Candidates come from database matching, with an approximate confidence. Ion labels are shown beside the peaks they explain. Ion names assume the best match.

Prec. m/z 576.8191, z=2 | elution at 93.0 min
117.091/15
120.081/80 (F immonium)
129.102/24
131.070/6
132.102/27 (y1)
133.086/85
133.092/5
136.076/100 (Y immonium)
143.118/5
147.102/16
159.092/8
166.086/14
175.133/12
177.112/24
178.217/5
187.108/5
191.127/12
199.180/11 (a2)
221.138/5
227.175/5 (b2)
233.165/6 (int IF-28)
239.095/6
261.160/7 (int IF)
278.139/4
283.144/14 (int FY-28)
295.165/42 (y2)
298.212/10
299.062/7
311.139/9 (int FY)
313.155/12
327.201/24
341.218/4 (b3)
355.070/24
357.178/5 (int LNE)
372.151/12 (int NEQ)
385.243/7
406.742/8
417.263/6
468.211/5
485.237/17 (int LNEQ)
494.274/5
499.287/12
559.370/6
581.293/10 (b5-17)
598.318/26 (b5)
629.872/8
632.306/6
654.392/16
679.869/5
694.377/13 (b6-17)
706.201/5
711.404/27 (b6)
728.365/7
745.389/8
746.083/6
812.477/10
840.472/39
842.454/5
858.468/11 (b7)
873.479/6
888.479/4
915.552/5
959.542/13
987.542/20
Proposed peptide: ILNEQIFYI
Probability correct: 99%
Mods: none; Precursor error: +0.9 ppm; Backbone bonds with an ion: 6 of 8; Protein match: Zinc finger protein 662 (ZNF662, Q6ZS27); Position in protein: 185-193; Observed mass: 1151.624 Da

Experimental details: The analysed material came from Homo sapiens. Conditions of this sample: extract: HLA-I bound peptides (immunoprecipitation). Enzyme: none (no digestion step). Setup: Orbitrap Fusion Lumos, HCD.